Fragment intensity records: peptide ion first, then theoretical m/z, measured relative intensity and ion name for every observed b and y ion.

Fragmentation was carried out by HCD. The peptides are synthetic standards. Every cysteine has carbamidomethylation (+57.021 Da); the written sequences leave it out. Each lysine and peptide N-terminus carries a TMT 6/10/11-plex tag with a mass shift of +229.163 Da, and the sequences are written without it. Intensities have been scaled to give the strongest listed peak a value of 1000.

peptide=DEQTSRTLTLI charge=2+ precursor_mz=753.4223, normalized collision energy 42
Masse 132.102 Int. 80 <y1>
Masse 245.186 Int. 170 <y2>
Masse 345.197 Int. 1000 <b1>
Masse 473.743 Int. 360 <b6²⁺>
Masse 474.240 Int. 710 <b2>
Masse 524.267 Int. 160 <b7²⁺>
Masse 580.809 Int. 150 <b8²⁺>
Masse 602.298 Int. 670 <b3>
Masse 631.333 Int. 270 <b9²⁺>
Masse 687.875 Int. 150 <b10²⁺>
Masse 703.346 Int. 580 <b4>
Masse 790.378 Int. 380 <b5>
Masse 803.499 Int. 70 <y7>
Masse 1032.605 Int. 180 <y9>
Masse 1161.647 Int. 470 <y10>

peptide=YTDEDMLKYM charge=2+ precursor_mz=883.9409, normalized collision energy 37
Masse 393.234 Int. 300 <b1>
Masse 494.281 Int. 100 <b2>
Masse 609.308 Int. 580 <b3>
Masse 670.380 Int. 370 <y3>
Masse 727.884 Int. 600 <b8²⁺>
Masse 738.351 Int. 140 <b4>
Masse 783.464 Int. 320 <y4>
Masse 809.415 Int. 180 <b9²⁺>
Masse 853.378 Int. 1000 <b5>
Masse 914.504 Int. 410 <y5>
Masse 984.418 Int. 510 <b6>
Masse 1029.531 Int. 130 <y6>
Masse 1097.502 Int. 350 <b7>
Masse 1158.574 Int. 270 <y7>
Masse 1273.601 Int. 120 <y8>
Masse 1374.648 Int. 210 <y9>

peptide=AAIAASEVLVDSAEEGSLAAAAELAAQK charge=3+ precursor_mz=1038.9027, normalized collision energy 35
Masse 301.207 Int. 40 <b1>
Masse 372.244 Int. 60 <b2>
Masse 376.276 Int. 660 <y1>
Masse 485.328 Int. 140 <b3>
Masse 504.334 Int. 530 <y2>
Masse 556.366 Int. 190 <b4>
Masse 575.371 Int. 850 <y3>
Masse 627.403 Int. 300 <b5>
Masse 646.409 Int. 650 <y4>
Masse 714.435 Int. 160 <b6>
Masse 715.414 Int. 40 <y13²⁺>
Masse 759.493 Int. 370 <y5>
Masse 779.936 Int. 30 <y14²⁺>
Masse 843.477 Int. 700 <b7>
Masse 888.535 Int. 380 <y6>
Masse 942.546 Int. 1000 <b8>
Masse 959.572 Int. 560 <y7>
Masse 1030.609 Int. 500 <y8>
Masse 1055.630 Int. 820 <b9>
Masse 1101.646 Int. 500 <y9>
Masse 1154.698 Int. 680 <b10>
Masse 1172.684 Int. 520 <y10>
Masse 1269.725 Int. 340 <b11>
Masse 1285.768 Int. 90 <y11>
Masse 1356.757 Int. 130 <b12>
Masse 1372.800 Int. 60 <y12>
Masse 1427.794 Int. 60 <b13>
Masse 1429.821 Int. 130 <y13>
Masse 1556.837 Int. 90 <b14>
Masse 1558.864 Int. 100 <y14>
Masse 1685.880 Int. 60 <b15>
Masse 1687.906 Int. 70 <y15>

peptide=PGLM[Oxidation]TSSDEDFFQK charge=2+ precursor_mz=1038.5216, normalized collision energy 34
Masse 376.276 Int. 1000 <y1>
Masse 384.244 Int. 400 <b2>
Masse 497.328 Int. 667 <b3>
Masse 504.334 Int. 467 <y2>
Masse 644.364 Int. 133 <b4>
Masse 651.403 Int. 267 <y3>
Masse 798.471 Int. 733 <y4>
Masse 913.498 Int. 133 <y5>
Masse 1034.503 Int. 67 <b8>
Masse 1042.541 Int. 267 <y6>
Masse 1157.568 Int. 67 <y7>
Masse 1244.600 Int. 67 <y8>
Masse 1278.572 Int. 133 <b10>
Masse 1331.632 Int. 133 <y9>
Masse 1432.679 Int. 67 <y10>

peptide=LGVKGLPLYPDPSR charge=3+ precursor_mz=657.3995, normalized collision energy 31
Masse 175.119 Int. 60 <y1>
Masse 343.254 Int. 30 <b1>
Masse 359.204 Int. 900 <y3>
Masse 428.805 Int. 20 <b4²⁺>
Masse 457.315 Int. 30 <b5²⁺>
Masse 499.344 Int. 20 <b3>
Masse 513.857 Int. 290 <b6²⁺>
Masse 562.384 Int. 20 <b7²⁺>
Masse 571.283 Int. 30 <y5>
Masse 618.926 Int. 160 <b8²⁺>
Masse 700.458 Int. 260 <b9²⁺>
Masse 734.347 Int. 20 <y6>
Masse 736.427 Int. 10 <y11²⁺>
Masse 806.497 Int. 1000 <b11²⁺>
Masse 814.472 Int. 40 <y13²⁺>
Masse 898.540 Int. 20 <b13²⁺>
Masse 944.484 Int. 120 <y8>
Masse 1026.708 Int. 60 <b6>
Masse 1114.589 Int. 10 <y10>
Masse 1236.844 Int. 10 <b8>

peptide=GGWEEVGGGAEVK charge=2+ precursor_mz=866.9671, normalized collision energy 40
Masse 287.192 Int. 220 <b1>
Masse 344.213 Int. 400 <b2>
Masse 376.276 Int. 670 <y1>
Masse 475.344 Int. 360 <y2>
Masse 530.292 Int. 340 <b3>
Masse 604.387 Int. 140 <y3>
Masse 659.335 Int. 680 <b4>
Masse 675.424 Int. 70 <y4>
Masse 732.445 Int. 90 <y5>
Masse 788.378 Int. 1000 <b5>
Masse 789.467 Int. 60 <y6>
Masse 846.488 Int. 360 <y7>
Masse 887.446 Int. 230 <b6>
Masse 944.468 Int. 140 <b7>
Masse 945.557 Int. 140 <y8>
Masse 1001.489 Int. 110 <b8>
Masse 1058.510 Int. 210 <b9>
Masse 1074.599 Int. 70 <y9>
Masse 1129.548 Int. 120 <b10>
Masse 1203.642 Int. 40 <y10>
Masse 1258.590 Int. 170 <b11>
Masse 1357.659 Int. 50 <b12>

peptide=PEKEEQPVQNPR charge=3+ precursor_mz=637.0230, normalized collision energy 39
Masse 175.119 Int. 550 <y1>
Masse 272.172 Int. 480 <y2>
Masse 386.215 Int. 130 <y3>
Masse 407.265 Int. 90 <b3²⁺>
Masse 456.266 Int. 240 <b2>
Masse 471.787 Int. 320 <b4²⁺>
Masse 514.273 Int. 140 <y4>
Masse 536.308 Int. 700 <b5²⁺>
Masse 600.337 Int. 1000 <b6²⁺>
Masse 613.342 Int. 100 <y5>
Masse 648.864 Int. 260 <b7²⁺>
Masse 698.398 Int. 190 <b8²⁺>
Masse 710.394 Int. 700 <y6>
Masse 727.402 Int. 140 <y10²⁺>
Masse 762.427 Int. 80 <b9²⁺>
Masse 819.449 Int. 40 <b10²⁺>
Masse 838.453 Int. 330 <y7>
Masse 967.496 Int. 220 <y8>
Masse 1096.538 Int. 180 <y9>
Masse 1199.667 Int. 90 <b6>
Masse 1582.839 Int. 70 <y11>

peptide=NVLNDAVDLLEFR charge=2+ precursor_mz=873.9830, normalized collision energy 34
Masse 175.119 Int. 154 <y1>
Masse 322.187 Int. 615 <y2>
Masse 344.213 Int. 461 <b1>
Masse 443.282 Int. 461 <b2>
Masse 556.366 Int. 308 <b3>
Masse 677.398 Int. 1000 <y5>
Masse 785.435 Int. 769 <b5>
Masse 792.425 Int. 154 <y6>
Masse 856.473 Int. 231 <b6>
Masse 955.541 Int. 231 <b7>
Masse 962.531 Int. 615 <y8>
Masse 1070.568 Int. 692 <b8>
Masse 1183.652 Int. 154 <b9>
Masse 1191.600 Int. 231 <y10>
Masse 1296.736 Int. 154 <b10>
Masse 1304.684 Int. 231 <y11>
Masse 1403.753 Int. 231 <y12>

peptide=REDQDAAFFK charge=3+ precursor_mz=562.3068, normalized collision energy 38
Masse 193.639 Int. 20 <b1²⁺>
Masse 258.161 Int. 30 <b2²⁺>
Masse 262.176 Int. 10 <y2²⁺>
Masse 315.674 Int. 790 <b3²⁺>
Masse 335.710 Int. 20 <y3²⁺>
Masse 376.276 Int. 360 <y1>
Masse 379.703 Int. 60 <b4²⁺>
Masse 386.271 Int. 10 <b1>
Masse 437.217 Int. 1000 <b5²⁺>
Masse 472.735 Int. 290 <b6²⁺>
Masse 508.254 Int. 260 <b7²⁺>
Masse 515.314 Int. 10 <b2>
Masse 523.344 Int. 520 <y2>
Masse 581.788 Int. 100 <b8²⁺>
Masse 630.341 Int. 80 <b3>
Masse 655.322 Int. 30 <b9²⁺>
Masse 670.413 Int. 260 <y3>
Masse 741.450 Int. 140 <y4>
Masse 758.399 Int. 10 <b4>
Masse 812.487 Int. 150 <y5>
Masse 873.426 Int. 70 <b5>
Masse 944.464 Int. 40 <b6>
Masse 1015.501 Int. 60 <b7>
Masse 1055.572 Int. 40 <y7>
Masse 1162.569 Int. 20 <b8>

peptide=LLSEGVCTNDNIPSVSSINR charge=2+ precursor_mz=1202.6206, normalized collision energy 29
Masse 175.119 Int. 20 <y1>
Masse 289.162 Int. 10 <y2>
Masse 343.254 Int. 70 <b1>
Masse 456.338 Int. 50 <b2>
Masse 489.278 Int. 10 <y4>
Masse 543.370 Int. 30 <b3>
Masse 576.310 Int. 30 <y5>
Masse 672.413 Int. 50 <b4>
Masse 729.434 Int. 30 <b5>
Masse 762.410 Int. 10 <y7>
Masse 828.503 Int. 50 <b6>
Masse 859.463 Int. 150 <y8>
Masse 972.547 Int. 10 <y9>
Masse 988.534 Int. 20 <b7>
Masse 1086.590 Int. 100 <y10>
Masse 1089.581 Int. 10 <b8>
Masse 1203.624 Int. 1000 <b9>
Masse 1315.660 Int. 10 <y12>
Masse 1318.651 Int. 70 <b10>
Masse 1416.708 Int. 20 <y13>
Masse 1432.694 Int. 40 <b11>
Masse 1545.778 Int. 70 <b12>
Masse 1576.738 Int. 30 <y14>
Masse 1732.828 Int. 30 <y16>
Masse 1948.903 Int. 20 <y18>

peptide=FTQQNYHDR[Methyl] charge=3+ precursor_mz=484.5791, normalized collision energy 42
Masse 189.135 Int. 1000 <y1>
Masse 221.114 Int. 160 <y3²⁺>
Masse 302.646 Int. 30 <y4²⁺>
Masse 304.162 Int. 260 <y2>
Masse 377.239 Int. 450 <b1>
Masse 441.220 Int. 290 <y3>
Masse 478.286 Int. 440 <b2>
Masse 604.284 Int. 120 <y4>
Masse 606.345 Int. 270 <b3>
Masse 718.327 Int. 90 <y5>
Masse 734.403 Int. 70 <b4>
Masse 848.446 Int. 30 <b5>

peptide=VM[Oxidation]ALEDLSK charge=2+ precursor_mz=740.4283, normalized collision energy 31
Masse 329.239 Int. 740 <b1>
Masse 376.276 Int. 460 <y1>
Masse 463.308 Int. 290 <y2>
Masse 476.274 Int. 180 <b2>
Masse 547.311 Int. 270 <b3>
Masse 576.392 Int. 1000 <y3>
Masse 660.395 Int. 160 <b4>
Masse 691.419 Int. 380 <y4>
Masse 789.438 Int. 180 <b5>
Masse 820.461 Int. 340 <y5>
Masse 904.465 Int. 520 <b6>
Masse 933.545 Int. 360 <y6>
Masse 1004.583 Int. 340 <y7>
Masse 1017.549 Int. 130 <b7>
Masse 1104.581 Int. 100 <b8>
Masse 1151.618 Int. 250 <y8>

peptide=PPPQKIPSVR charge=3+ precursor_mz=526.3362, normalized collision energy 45
Masse 175.119 Int. 1000 <y1>
Masse 274.187 Int. 60 <y2>
Masse 327.223 Int. 210 <b1>
Masse 361.219 Int. 50 <y3>
Masse 424.276 Int. 30 <b2>
Masse 458.272 Int. 520 <y4>
Masse 464.811 Int. 20 <y6²⁺>
Masse 503.826 Int. 610 <b5²⁺>
Masse 528.840 Int. 20 <y7²⁺>
Masse 560.368 Int. 150 <b6²⁺>
Masse 571.356 Int. 140 <y5>
Masse 577.366 Int. 340 <y8²⁺>
Masse 625.893 Int. 410 <y9²⁺>
Masse 649.387 Int. 120 <b4>
Masse 701.945 Int. 40 <b9²⁺>
Masse 928.614 Int. 70 <y6>
Masse 1056.673 Int. 70 <y7>
Masse 1153.725 Int. 470 <y8>
Masse 1250.778 Int. 770 <y9>

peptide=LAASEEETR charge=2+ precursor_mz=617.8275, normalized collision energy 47
Masse 175.119 Int. 830 <y1>
Masse 276.167 Int. 1000 <y2>
Masse 343.254 Int. 500 <b1>
Masse 405.209 Int. 180 <y3>
Masse 414.291 Int. 480 <b2>
Masse 485.328 Int. 420 <b3>
Masse 534.252 Int. 220 <y4>
Masse 572.361 Int. 360 <b4>
Masse 663.294 Int. 40 <y5>
Masse 701.403 Int. 390 <b5>
Masse 750.326 Int. 60 <y6>
Masse 821.364 Int. 100 <y7>
Masse 830.446 Int. 230 <b6>
Masse 892.401 Int. 190 <y8>
Masse 959.488 Int. 60 <b7>